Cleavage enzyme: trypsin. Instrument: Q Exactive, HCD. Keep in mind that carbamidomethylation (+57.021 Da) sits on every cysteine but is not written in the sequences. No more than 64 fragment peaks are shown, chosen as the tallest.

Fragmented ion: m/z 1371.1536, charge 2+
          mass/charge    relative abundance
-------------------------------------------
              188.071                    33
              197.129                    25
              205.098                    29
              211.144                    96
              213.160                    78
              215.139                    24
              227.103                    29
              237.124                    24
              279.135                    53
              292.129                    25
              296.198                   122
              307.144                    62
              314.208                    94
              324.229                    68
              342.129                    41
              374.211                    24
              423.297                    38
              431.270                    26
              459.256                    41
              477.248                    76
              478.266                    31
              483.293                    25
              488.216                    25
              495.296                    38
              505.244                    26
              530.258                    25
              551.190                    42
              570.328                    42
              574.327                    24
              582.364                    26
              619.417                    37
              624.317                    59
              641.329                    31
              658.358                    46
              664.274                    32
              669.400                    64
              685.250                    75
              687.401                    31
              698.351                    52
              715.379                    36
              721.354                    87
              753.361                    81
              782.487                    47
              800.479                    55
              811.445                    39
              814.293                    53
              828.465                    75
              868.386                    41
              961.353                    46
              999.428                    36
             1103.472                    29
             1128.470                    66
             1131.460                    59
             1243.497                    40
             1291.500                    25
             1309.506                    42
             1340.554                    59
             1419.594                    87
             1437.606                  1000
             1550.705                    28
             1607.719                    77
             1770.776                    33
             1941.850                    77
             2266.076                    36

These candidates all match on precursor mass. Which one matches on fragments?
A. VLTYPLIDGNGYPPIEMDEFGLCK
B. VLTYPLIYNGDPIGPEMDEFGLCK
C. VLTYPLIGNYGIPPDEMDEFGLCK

Answer C: VLTYPLIGNYGIPPDEMDEFGLCK.

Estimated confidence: strong, 90%
Assigned peaks: 197.129 = internal LT-H2O, 205.098 = internal FG, 211.144 = internal PL, 213.160 = b2, 215.139 = internal LT, 296.198 = b3-H2O, 307.144 = y2, 314.208 = b3, 324.229 = internal PLI, 342.129 = internal PDE, 374.211 = internal YPL, 459.256 = b4-H2O, 477.248 = y4, 495.296 = internal PLIGN, 574.327 = b5, 624.317 = y5, 658.358 = internal PLIGNY, 669.400 = b6-H2O, 685.250 = internal PPDEMD, 687.401 = b6, 753.361 = y6, 782.487 = b7-H2O, 868.386 = y7, 999.428 = y8, 1128.470 = y9, 1243.497 = y10, 1340.554 = y11, 1419.594 = y12-H2O, 1437.606 = y12, 1550.705 = y13, 1607.719 = y14, 1770.776 = y15, 1941.850 = y17